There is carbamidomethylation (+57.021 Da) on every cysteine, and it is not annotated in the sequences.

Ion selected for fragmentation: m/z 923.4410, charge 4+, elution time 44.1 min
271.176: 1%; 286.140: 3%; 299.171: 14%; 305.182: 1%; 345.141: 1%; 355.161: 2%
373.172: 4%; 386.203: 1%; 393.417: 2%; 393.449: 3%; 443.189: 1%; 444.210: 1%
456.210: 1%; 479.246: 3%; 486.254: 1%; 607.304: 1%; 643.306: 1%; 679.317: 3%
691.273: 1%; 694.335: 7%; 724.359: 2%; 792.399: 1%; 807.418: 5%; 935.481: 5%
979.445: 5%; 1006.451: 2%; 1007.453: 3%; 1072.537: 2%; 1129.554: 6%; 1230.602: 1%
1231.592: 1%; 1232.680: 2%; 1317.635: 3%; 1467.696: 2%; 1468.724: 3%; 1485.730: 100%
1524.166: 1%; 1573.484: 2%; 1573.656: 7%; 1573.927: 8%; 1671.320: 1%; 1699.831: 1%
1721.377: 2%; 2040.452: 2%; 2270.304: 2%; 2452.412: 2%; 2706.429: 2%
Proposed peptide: NAISSTSVTTGYSSGGMTSTTTIPASTGHQISGASSTGK (prob. 0.90)
Mods: none; Formula: C150H248N44O62S; Error: +0.6 ppm; Observed mass: 3689.735 Da; Order taken from the database: N1-I3, S5-I23, P24-A25, G33-A34, T37-K39
What each peak is:
a3 271.176
b3 299.171
y3 305.182
b4 386.203
b5-17 456.210
y5 479.246
y7 607.304
b7-18 643.306
y8 694.335
y9 807.418
y10 935.481
y11 1072.537
y12 1129.554
y13 1230.602
y14 1317.635
y16 1485.730

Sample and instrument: The sample was obtained from Schistosoma mansoni. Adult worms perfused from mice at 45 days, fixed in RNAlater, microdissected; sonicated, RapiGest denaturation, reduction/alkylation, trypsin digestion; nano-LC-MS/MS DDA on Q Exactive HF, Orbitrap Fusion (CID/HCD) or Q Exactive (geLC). Experimental condition: material: esophageal fragment; time: adult, 45 days after mouse infection. Proteins were proteolysed with trypsin.